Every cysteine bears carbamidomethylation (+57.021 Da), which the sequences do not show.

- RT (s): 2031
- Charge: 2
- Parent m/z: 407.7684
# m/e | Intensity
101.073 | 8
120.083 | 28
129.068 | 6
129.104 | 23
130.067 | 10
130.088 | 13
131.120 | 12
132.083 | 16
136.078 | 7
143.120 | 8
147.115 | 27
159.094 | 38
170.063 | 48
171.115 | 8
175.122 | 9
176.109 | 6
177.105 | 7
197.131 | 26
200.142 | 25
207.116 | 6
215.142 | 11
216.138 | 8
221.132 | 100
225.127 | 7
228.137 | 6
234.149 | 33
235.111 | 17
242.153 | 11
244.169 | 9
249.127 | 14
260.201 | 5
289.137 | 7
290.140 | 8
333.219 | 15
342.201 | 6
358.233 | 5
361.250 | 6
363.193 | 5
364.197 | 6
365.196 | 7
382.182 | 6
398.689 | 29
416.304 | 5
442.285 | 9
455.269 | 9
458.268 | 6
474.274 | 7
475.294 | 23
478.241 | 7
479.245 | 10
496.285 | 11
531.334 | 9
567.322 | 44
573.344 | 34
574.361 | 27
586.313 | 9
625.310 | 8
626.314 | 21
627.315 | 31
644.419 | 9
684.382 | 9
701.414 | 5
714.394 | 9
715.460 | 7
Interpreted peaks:
  147.115 y1
  129.104 y1-H2O
  130.088 y1-NH3
  644.419 y5
  531.334 y4
  171.115 b2
  143.120 a2
  715.460 y6
  260.201 y2
  358.233 y6 2+
  416.304 y3
Potential peptides: {"VALDRLK": "90%"}
Modifications: none | Mass error: +18.4 ppm | Matched intensity: 12% | Cleavages seen: 6 of 6 | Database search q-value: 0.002 | Source protein: Tyrosine-protein kinase CpsD (RAK27_13940, A0AAW9JWT4) | Location: 141-147 | Species: Carnobacterium maltaromaticum | Measured neutral mass: 813.522 Da

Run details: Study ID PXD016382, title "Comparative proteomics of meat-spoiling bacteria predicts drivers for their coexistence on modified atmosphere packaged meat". Proteins were digested with trypsin. The fragmentation method was HCD, and the measurements were made on Q Exactive HF-X.